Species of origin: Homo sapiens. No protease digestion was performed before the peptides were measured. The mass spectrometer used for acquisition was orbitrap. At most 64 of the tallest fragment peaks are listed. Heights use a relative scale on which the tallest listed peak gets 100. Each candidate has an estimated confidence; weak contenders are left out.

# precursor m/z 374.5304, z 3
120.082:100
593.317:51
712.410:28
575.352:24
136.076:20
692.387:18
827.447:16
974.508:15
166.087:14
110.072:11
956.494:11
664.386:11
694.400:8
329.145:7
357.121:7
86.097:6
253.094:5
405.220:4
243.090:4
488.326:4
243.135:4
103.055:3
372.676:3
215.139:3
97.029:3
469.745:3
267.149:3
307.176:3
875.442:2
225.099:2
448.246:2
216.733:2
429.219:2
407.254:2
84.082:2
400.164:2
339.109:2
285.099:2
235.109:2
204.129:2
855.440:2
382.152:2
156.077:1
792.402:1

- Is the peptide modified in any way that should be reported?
  No modification to report.

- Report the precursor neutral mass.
  By the relation M = (m/z − 1.00728) × 3, M is 1120.569 Da.

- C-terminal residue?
  F, phenylalanine.

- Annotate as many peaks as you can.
    166.09 y1+ +F
  407.25 b3+ +RLH
  204.13 b3++
  593.32 b5+ +AD
  692.39 b6+ +V
  855.44 b7+ +Y
  956.49 b8+ +T
  469.75 b8-H2O++
  664.39 a6+
  86.10 immonium L/I
  110.07 immonium H
  120.08 immonium F
  136.08 immonium Y

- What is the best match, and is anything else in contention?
  RLHADVYTF - 99%